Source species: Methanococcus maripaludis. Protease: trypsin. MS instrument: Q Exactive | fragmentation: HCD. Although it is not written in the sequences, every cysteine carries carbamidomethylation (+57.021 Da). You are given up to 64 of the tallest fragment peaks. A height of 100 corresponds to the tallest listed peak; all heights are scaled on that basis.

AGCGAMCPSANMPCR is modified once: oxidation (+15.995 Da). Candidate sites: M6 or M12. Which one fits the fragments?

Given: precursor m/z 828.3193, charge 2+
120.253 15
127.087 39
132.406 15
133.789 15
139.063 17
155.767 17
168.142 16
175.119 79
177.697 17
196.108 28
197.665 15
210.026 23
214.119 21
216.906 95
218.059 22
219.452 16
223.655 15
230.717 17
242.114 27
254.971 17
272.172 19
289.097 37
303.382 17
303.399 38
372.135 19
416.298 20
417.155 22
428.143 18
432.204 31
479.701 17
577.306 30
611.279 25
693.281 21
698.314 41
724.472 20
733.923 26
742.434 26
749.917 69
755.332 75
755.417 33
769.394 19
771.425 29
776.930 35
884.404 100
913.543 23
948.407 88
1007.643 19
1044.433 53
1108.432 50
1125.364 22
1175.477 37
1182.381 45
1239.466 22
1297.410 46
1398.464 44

Site assignment: M12 (AGCGAMCPSANM[+15.9949]PCR). Placement on M12 fits y5 at 693.281, y8 at 948.407 and y9 at 1108.432; placement on M6 does not.

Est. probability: 0.99
Explained peaks: 175.119 (y1), 289.097 (b3), 417.155 (b5), 432.204 (y3), 693.281 (y5), 884.404 (y8-CH4SO), 948.407 (y8), 1044.433 (y9-CH4SO), 1108.432 (y9), 1175.477 (y10-CH4SO), 1239.466 (y10)